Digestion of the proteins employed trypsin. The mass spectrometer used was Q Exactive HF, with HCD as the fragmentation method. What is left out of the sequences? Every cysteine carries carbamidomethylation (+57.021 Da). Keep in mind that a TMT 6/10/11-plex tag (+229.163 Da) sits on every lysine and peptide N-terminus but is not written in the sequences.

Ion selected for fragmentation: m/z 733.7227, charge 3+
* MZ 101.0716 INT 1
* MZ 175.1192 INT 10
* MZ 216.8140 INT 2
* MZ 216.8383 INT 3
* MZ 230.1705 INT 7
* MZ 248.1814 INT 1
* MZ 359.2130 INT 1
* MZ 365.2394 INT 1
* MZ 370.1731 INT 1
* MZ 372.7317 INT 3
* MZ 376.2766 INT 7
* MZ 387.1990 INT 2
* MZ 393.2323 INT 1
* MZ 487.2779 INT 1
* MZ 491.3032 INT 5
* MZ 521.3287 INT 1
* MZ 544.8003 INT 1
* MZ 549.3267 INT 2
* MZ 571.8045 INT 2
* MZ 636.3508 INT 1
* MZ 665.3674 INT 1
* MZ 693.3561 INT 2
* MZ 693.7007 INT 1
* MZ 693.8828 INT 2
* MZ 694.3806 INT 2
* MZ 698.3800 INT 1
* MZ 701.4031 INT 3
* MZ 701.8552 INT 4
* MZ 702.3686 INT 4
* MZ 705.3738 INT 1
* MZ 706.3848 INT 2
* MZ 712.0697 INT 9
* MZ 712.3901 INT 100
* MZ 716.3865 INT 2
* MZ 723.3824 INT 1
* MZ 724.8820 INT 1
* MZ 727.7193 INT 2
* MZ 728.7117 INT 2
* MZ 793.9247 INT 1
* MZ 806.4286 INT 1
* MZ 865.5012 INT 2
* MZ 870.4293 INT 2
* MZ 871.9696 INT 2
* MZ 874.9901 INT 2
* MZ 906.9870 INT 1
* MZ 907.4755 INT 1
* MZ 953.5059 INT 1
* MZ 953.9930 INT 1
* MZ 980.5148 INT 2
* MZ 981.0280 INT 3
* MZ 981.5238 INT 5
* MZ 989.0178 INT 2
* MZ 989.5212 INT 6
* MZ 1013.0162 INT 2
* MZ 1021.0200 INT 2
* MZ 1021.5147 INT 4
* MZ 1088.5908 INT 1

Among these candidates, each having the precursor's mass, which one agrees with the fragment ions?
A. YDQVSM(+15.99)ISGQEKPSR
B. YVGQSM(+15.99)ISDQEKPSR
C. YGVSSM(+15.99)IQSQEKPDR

(C)
Compare the matched b and y ions: 4 for A, 7 for B and 13 for C.

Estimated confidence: 99%
Peak assignments: 712.3901 prec-CH4SO(3+) | 175.1192 y1 | 230.1705 whole tag | 372.7317 y4(2+) | 727.7193 prec-H2O(3+) | 387.1990 y3 | 1013.0162 b14(2+) | 870.4293 b6 | 549.3267 b3 | 393.2323 b1 | 1088.5908 y7 | 906.9870 b12(2+) | 636.3508 b4 | 365.2394 a1 | 101.0716 imm. Q | 723.3824 b5 | 521.3287 a3 | 665.3674 y9(2+) | 370.1731 y3-NH3 | 806.4286 b6-CH4SO | 544.8003 y7(2+) | 705.3738 b5-H2O